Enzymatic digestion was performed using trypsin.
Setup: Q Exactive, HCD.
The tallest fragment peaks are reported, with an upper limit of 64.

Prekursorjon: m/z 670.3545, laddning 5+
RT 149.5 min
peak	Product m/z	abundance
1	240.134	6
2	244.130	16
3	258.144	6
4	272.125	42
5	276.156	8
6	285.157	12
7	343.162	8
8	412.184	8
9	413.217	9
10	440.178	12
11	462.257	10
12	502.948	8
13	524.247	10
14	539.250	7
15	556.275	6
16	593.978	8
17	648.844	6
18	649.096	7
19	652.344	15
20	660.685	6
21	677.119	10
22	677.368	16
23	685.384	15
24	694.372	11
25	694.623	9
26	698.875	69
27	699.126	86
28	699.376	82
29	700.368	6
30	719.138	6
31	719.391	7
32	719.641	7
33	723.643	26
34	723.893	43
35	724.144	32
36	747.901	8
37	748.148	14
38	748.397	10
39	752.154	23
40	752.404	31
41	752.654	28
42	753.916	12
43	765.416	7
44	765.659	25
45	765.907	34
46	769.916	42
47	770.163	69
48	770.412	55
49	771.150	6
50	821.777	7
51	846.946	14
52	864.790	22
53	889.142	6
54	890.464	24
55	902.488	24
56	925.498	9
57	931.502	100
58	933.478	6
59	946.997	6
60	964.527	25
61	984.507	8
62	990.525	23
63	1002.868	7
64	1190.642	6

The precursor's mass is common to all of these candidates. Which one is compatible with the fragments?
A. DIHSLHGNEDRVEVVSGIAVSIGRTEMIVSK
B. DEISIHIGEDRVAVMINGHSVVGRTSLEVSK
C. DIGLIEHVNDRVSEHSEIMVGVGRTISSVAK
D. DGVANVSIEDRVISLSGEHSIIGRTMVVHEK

The answer is D. Matching the b and y ions to the spectrum gives 0 for A, 2 for B, 0 for C and 19 for D.

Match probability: 0.99
Explained peaks: 244.130 a3, 258.144 y2-H2O, 272.125 b3, 276.156 y2, 285.157 int VAN, 343.162 b4, 413.217 y3, 440.178 b5-NH3, 502.948 y13^3, 539.250 b6-NH3, 556.275 b6, 593.978 y16^3, 660.685 y18^3, 685.384 y12^2, 753.916 y13^2, 821.777 y22^3, 846.946 y15^2, 864.790 y23^3, 890.464 y16^2, 902.488 y24^3, 931.502 y25^3, 946.997 y17^2, 964.527 y26^3, 990.525 y18^2